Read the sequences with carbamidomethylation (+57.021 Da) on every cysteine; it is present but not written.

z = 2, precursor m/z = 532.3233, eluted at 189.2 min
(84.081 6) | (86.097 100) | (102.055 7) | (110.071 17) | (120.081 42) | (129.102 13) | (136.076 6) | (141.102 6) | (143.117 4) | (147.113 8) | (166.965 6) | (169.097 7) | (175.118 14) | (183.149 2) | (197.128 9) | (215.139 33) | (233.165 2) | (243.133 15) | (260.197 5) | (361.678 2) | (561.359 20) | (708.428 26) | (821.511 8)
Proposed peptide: ELLFSTIIK 99%
Monoisotopic mass: 1062.6325 Da
Mass error: -0.4 ppm
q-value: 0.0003
Residues whose order the peaks leave open: E1-L2, S5-I7
Peak assignments: 84.081 (immonium K-NH3) | 86.097 (immonium L/I) | 102.055 (a_1+) | 120.081 (immonium F) | 129.102 (y_1-H2O+) | 147.113 (y_1+) | 215.139 (a_2+) | 243.133 (b_2+) | 260.197 (y_2+) | 561.359 (y_5+) | 708.428 (y_6+) | 821.511 (y_7+)

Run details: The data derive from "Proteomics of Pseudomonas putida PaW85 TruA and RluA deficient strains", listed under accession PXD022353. In terms of species, the sample is from Pseudomonas putida KT2440. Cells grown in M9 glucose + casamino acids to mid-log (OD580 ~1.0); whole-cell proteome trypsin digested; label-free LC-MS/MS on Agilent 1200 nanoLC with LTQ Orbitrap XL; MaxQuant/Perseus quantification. The sample: strain: PaW85 (KT2440 isogenic); material: whole cells; genotype: truA deletion; medium: M9 glucose + casamino acids; time: mid-log phase. The peptides come from proteins digested with trypsin. MS/MS acquired on LTQ Orbitrap XL.